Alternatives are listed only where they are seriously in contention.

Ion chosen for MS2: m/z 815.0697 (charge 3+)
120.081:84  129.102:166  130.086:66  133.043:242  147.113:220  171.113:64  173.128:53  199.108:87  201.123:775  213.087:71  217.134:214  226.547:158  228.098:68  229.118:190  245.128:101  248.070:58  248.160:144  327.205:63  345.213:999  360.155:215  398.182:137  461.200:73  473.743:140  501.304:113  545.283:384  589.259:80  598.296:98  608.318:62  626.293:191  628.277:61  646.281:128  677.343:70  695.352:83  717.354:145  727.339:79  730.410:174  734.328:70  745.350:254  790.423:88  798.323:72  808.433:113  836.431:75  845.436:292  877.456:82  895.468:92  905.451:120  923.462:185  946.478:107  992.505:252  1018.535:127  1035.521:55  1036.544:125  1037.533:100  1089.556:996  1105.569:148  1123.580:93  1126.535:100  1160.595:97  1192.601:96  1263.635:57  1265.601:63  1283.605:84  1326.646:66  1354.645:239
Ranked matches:
1) DLPYHPLSISC(+57.02)APFDTQGVPTK, 99%
PTMs: carbamidomethylation on C11; Elemental formula: C110H167N27O34S; Error: -0.7 ppm; Bonds covered: 15 of 21; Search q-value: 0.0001; Source protein: Zn-dependent protease-like protein (Ferpe_1908, H9UEL4); Protein positions: 271-292; Protein's organism: Fervidobacterium pennivorans; Order not shown by the fragments: D1-L2, P3-H5, P6-L7, T16-Q17, G18-V19
Explained peaks:
| m/z | ion |
|---|---|
| 120.081 | imm(F) |
| 129.102 | y1-H2O |
| 130.086 | y1-NH3 |
| 133.043 | imm(C(cam)) |
| 147.113 | y1 |
| 171.113 | int PT-CO |
| 199.108 | int PT |
| 201.123 | a2 |
| 217.134 | int PF-CO |
| 229.118 | b2 |
| 245.128 | int PF |
| 248.070 | int SC(+57.02) |
| 248.160 | y2 |
| 327.205 | y3-H2O |
| 345.213 | y3 |
| 360.155 | int PFD |
| 398.182 | int PYH |
| 461.200 | int PFDT |
| 501.304 | y5 |
| 545.283 | y10(2+) |
| 589.259 | int PFDTQ |
| 598.296 | a5 |
| 608.318 | int PYHPL |
| 626.293 | b5 |
| 646.281 | int PFDTQG |
| 695.352 | int PYHPLS |
| 717.354 | b13-H2O(2+) |
| 730.410 | y7 |
| 808.433 | a7 |
| 836.431 | b7 |
| 845.436 | y8 |
| 895.468 | a8 |
| 905.451 | b8-H2O |
| 923.462 | b8 |
| 992.505 | y9 |
| 1018.535 | b9-H2O |
| 1036.544 | b9 |
| 1089.556 | y10 |
| 1105.569 | b10-H2O |
| 1123.580 | b10 |
| 1160.595 | y11 |
| 1265.601 | b11-H2O |
| 1283.605 | b11 |
| 1326.646 | a12 |
| 1354.645 | b12 |

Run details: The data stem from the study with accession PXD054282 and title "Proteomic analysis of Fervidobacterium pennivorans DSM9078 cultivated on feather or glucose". The specimen is from Fervidobacterium pennivorans DSM 9078. Sample details: strain: DSM 9078; genome: CP003260. The proteins were cleaved with trypsin. Acquisition was done on Orbitrap Exploris 480.